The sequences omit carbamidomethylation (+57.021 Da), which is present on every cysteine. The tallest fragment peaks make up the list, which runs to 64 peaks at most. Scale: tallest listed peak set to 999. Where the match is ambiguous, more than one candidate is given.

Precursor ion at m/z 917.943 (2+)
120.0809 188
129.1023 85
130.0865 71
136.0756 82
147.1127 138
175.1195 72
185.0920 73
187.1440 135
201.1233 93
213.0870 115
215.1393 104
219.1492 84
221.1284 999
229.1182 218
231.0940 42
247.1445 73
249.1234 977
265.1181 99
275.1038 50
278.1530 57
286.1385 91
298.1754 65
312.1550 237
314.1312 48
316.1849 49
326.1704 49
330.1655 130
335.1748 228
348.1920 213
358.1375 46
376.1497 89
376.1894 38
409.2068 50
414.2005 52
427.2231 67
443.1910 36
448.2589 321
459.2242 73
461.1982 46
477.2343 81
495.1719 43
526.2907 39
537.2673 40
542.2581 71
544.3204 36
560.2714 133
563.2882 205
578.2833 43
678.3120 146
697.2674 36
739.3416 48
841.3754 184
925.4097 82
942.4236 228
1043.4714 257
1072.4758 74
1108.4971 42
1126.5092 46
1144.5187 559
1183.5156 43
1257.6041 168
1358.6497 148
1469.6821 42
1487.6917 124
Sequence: TFVETITTTYDDLGMK 99%
PTMs: none | Calculated monoisotopic mass: 1833.8706 Da | Bond coverage: 14 of 15 | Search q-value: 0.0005 | From protein: Beta-parvin (LOC118262643, A0A2H1WC16) | Position in protein: 225-240 | Taxon: Spodoptera frugiperda
Identified fragments: 120.0809 -> imm F, 129.1023 -> y1-H2O, 130.0865 -> y1-NH3, 136.0756 -> imm Y, 147.1127 -> y1, 187.1440 -> internal TI-CO, 201.1233 -> internal VE-CO, 215.1393 -> internal TI, 219.1492 -> internal FV-CO, 221.1284 -> a2, 229.1182 -> internal VE, 247.1445 -> internal FV, 249.1234 -> b2, 265.1181 -> internal TY, 278.1530 -> y2, 286.1385 -> internal DLG, 298.1754 -> internal TIT-H2O, 312.1550 -> internal VET-H2O, 316.1849 -> internal TIT, 330.1655 -> internal VET, 335.1748 -> y3, 348.1920 -> b3, 376.1894 -> internal FVE, 448.2589 -> y4, 459.2242 -> b4-H2O, 477.2343 -> b4, 495.1719 -> internal TYDD, 560.2714 -> b5-H2O, 563.2882 -> y5, 578.2833 -> b5, 678.3120 -> y6, 841.3754 -> y7, 942.4236 -> y8, 1043.4714 -> y9, 1126.5092 -> y10-H2O, 1144.5187 -> y10, 1257.6041 -> y11, 1358.6497 -> y12, 1469.6821 -> y13-H2O, 1487.6917 -> y13

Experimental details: Species listed for the study: Spodoptera frugiperda and Trichoplusia ni. Sample details: strain: Sf21; material: cells; extract: tryptic peptides, high pH reversed-phase prefractionated; method: MaxQuant Andromeda peak list, HCD FTMS. Digestion protease: trypsin. Processing: isotope clusters collapsed and converted to charge 1; other peaks left as measured.